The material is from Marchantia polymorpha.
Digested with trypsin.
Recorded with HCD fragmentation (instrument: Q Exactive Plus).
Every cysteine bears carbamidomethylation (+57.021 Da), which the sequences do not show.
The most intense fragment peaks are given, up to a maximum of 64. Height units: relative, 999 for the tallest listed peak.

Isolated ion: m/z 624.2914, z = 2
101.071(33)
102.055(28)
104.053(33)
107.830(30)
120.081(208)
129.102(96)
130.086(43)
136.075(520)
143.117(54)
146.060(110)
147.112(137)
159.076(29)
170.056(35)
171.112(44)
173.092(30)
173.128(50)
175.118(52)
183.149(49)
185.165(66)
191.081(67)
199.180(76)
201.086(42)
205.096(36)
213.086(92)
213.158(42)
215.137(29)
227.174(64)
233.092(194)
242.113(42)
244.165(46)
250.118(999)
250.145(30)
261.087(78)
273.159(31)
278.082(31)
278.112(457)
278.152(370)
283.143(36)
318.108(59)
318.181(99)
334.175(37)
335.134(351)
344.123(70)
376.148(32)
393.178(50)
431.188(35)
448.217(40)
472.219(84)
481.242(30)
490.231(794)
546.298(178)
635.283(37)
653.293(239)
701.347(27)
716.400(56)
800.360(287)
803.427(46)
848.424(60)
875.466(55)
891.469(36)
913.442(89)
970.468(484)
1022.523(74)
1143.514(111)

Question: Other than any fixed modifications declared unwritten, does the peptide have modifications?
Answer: No reportable modification.

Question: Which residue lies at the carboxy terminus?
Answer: Lysine, K.

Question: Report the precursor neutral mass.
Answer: The value is 1246.568 Da, the product of (m/z − 1.00728) and 2.

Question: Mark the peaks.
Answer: 147.112: y1+; 278.152: y2+; 393.178: y3+; 490.231: y4+; 653.293: y5+; 800.360: y6+; 913.442: y7+; 970.468: y8+; 278.112: b2+; 335.134: b3+; 448.217: b4+; 129.102: y1-H2O+; 130.086: y1-NH3+; 376.148: y3-NH3+; 472.219: y4-H2O+; 635.283: y5-H2O+; 261.087: b2-NH3+; 318.108: b3-NH3+; 431.188: b4-NH3+; 250.118: a2+; 143.117: internal-GL-CO; 171.112: internal-GL; 213.086: internal-PD; 318.181: internal-GLF; 334.175: internal-YGL; 344.123: internal-PDM; 481.242: internal-YGLF; 104.053: immonium M; 120.081: immonium F; 136.075: immonium Y

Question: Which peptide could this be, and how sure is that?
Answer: NYGLFYPDMK (confidence 99%)